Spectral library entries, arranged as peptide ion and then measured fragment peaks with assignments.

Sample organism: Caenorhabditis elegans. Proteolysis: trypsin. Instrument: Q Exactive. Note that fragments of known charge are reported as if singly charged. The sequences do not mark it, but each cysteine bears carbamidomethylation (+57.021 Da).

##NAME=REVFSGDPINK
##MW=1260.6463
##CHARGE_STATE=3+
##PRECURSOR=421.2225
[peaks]
143.081=6.4
143.118=4.2
145.060=10.9 = int SG
147.112=58.2 = y(1)
157.133=5.7
175.119=23.9
179.129=4.9
181.097=3.9
183.149=31.6 = int PI-28
185.165=49.7
187.143=5.1
189.086=7.1
209.091=20.7
211.143=13.8 = int PI
213.159=42.9
216.098=6.5
226.119=19.6
236.150=32.4 = y(4)^2+
237.123=54.5
244.129=15.0 = y(2)-17
248.159=4.5
249.159=11.4
251.150=20.7
258.145=17.6
261.155=66.9 = y(2)
269.124=6.7 = b(2)-17
275.172=19.1
286.152=31.5 = b(2)
301.160=5.0 = b(5)-18^2+
319.173=4.4
323.135=44.4
325.186=11.1 = int PIN
357.220=32.1 = a(3)
374.240=14.9 = y(3)
377.181=4.9
379.210=13.3
385.218=100.0 = b(3)
388.255=16.9
408.222=11.4
432.257=15.2
461.253=6.0
471.292=87.0 = y(4)
481.240=6.8
501.341=4.5
504.292=35.4 = a(4)
516.277=68.0
519.237=9.1
532.286=57.6 = b(4)
537.780=4.9
571.284=11.1
576.280=29.2
595.319=5.1
601.310=5.7 = b(5)-18
629.362=32.5
630.334=16.1
643.342=11.1 = y(6)
676.342=14.4 = b(6)
708.404=14.2
721.382=36.8
730.376=15.1 = y(7)
739.345=7.2
791.371=7.3 = b(7)
821.372=17.1
1260.627=21.0
Certainty: near certain

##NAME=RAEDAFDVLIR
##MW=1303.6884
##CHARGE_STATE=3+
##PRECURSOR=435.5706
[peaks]
141.988=5.0
147.112=15.7
149.150=5.2
175.119=42.6 = y(1)
208.954=13.2
210.949=64.4
212.947=11.3
215.100=9.6 = int DV
233.164=17.5
242.497=5.4
263.101=9.3 = int FD
288.202=12.8 = y(2)
320.918=10.3
324.263=6.1
341.180=6.1
365.443=5.9
401.286=46.0 = y(3)
472.214=76.1 = b(4)
500.356=43.4 = y(4)
512.842=5.6
517.010=6.8
543.252=100.0 = b(5)
615.384=69.1 = y(5)
690.319=11.6 = b(6)
773.435=9.5
805.346=48.9 = b(7)
993.961=6.8
1094.263=6.7
Certainty: near certain

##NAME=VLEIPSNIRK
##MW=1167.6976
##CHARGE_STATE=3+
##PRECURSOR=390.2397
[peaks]
143.117=9.2
147.113=11.9 = y(1)
149.023=31.3
149.044=2.3
159.112=1.5
167.034=2.3
167.055=1.9
171.113=1.4
175.119=2.0
183.112=3.6
185.165=21.7 = a(2)
197.128=6.7
201.123=31.8
213.160=3.0 = b(2)
215.139=29.2 = int LE-28
223.064=6.5
224.064=8.2
229.115=2.2
243.133=23.8 = int LE
247.827=1.4
248.107=1.4
258.143=3.3
276.155=7.3
280.109=1.2
300.062=9.8
349.207=1.3 = y(6)-17^2+
387.187=2.2
405.196=1.4
440.464=1.3
454.316=1.7
464.688=1.2
489.283=1.4
530.341=2.0 = y(4)
537.285=1.5
552.266=15.6
586.327=9.3
608.341=5.6
617.371=12.7 = y(5)
634.843=1.3
635.284=1.6
697.403=3.4 = y(6)-17
714.425=100.0 = y(6)
827.514=1.6 = y(7)
Certainty: near certain

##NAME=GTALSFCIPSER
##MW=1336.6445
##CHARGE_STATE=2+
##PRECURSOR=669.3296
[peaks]
141.066=11.8 = b(2)-18
147.112=3.5
149.044=1.6
152.056=3.4
157.133=5.2 = int AL-28
159.077=1.8 = b(2)
159.091=19.8
159.112=2.5
167.055=2.0
167.081=7.0
175.119=12.6 = y(1)
183.112=6.5 = int LS-18
185.128=1.9 = int AL
200.140=2.1
201.123=3.9 = int LS
211.107=3.6
212.103=47.7 = b(3)-18
226.118=2.0
228.134=26.0
230.113=9.4 = b(3)
235.144=3.7
244.128=2.1
246.156=15.9
250.118=2.1
261.155=8.5
272.159=2.1 = int ALS
278.113=1.5
299.134=5.2
315.201=5.1 = a(4)
332.158=1.7
343.198=3.8 = b(4)
346.176=2.1
355.069=2.8
357.066=2.4
359.027=17.7
361.025=14.3
366.176=3.7
374.239=2.3
391.196=12.9 = y(3)
395.138=1.5 = int SFC
431.088=2.0
445.244=1.6
471.219=7.0 = y(4)-17
488.246=56.4 = y(4)
582.250=1.6
587.277=12.1
598.212=2.2
601.329=16.0 = y(5)
604.293=11.1
734.345=22.7
751.362=7.1
761.360=33.9 = y(6)
808.301=1.8
826.320=12.7
849.371=29.1
880.401=1.6
908.425=46.7 = y(7)
948.439=15.2
977.436=1.9 = y(8)-18
994.441=2.6
995.460=100.0 = y(8)
1108.552=16.5 = y(9)
1111.514=10.7
1179.588=3.8 = y(10)
Certainty: near certain

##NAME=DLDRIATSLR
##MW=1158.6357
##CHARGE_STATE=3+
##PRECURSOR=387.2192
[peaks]
147.112=5.1
149.045=15.5
156.102=2.7
166.166=3.0
167.055=18.3
174.569=2.7
175.119=21.3 = y(1)
196.145=3.4
196.401=3.0
201.123=75.4 = a(2)
225.042=2.8
227.041=3.1
229.117=5.8 = b(2)
240.094=3.4
254.439=2.9
299.062=34.7
355.070=20.2
375.235=14.3 = y(3)
474.276=3.4
476.282=27.0 = y(4)
500.244=3.5 = b(4)
522.814=6.1 = y(9)^2+
547.316=8.4 = y(5)
613.328=4.6 = b(5)
816.505=18.7 = y(7)
913.517=15.0 = y(8)-18
931.530=100.0 = y(8)
Certainty: near certain